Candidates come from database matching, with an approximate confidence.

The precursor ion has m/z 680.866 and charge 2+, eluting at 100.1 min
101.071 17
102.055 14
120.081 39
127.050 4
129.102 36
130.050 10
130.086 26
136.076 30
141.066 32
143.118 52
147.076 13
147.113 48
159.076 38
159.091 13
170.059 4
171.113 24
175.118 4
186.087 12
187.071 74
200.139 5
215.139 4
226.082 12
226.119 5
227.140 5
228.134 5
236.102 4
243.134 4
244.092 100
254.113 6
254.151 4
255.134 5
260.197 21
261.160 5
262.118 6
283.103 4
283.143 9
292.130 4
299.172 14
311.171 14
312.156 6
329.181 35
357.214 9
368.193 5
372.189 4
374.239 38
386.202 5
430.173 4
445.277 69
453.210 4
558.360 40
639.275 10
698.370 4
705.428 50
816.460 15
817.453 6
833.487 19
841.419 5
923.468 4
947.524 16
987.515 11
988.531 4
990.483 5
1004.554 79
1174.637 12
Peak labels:
  244.09 b3
  1004.55 y9
  187.07 b2
  445.28 y4
  143.12 GL-CO internal
  705.43 y6
  147.11 y1
  558.36 y5
  120.08 imm F
  159.08 a2
  374.24 y3
  129.10 y1-H2O
  130.09 y1-NH3
  171.11 GL internal
  260.20 y2
  833.49 y7
  101.07 imm Q
  947.52 y8
  816.46 y7-NH3
  299.17 LAN internal
  102.06 imm E
  226.08 b3-H2O
  186.09 AN internal
  639.28 b7-NH3
  357.21 y3-NH3
  200.14 NI-CO internal
  228.13 NI internal
  261.16 FL internal
Putative peptide: GEGLGNQFLANIK
Certainty: almost certain
Modified residues: none; Theoretical neutral mass: 1359.7147 Da; Matched intensity: 75%; Cleavages seen: 11 of 12; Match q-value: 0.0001; Neutral mass: 1359.717 Da

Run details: The protease here was trypsin.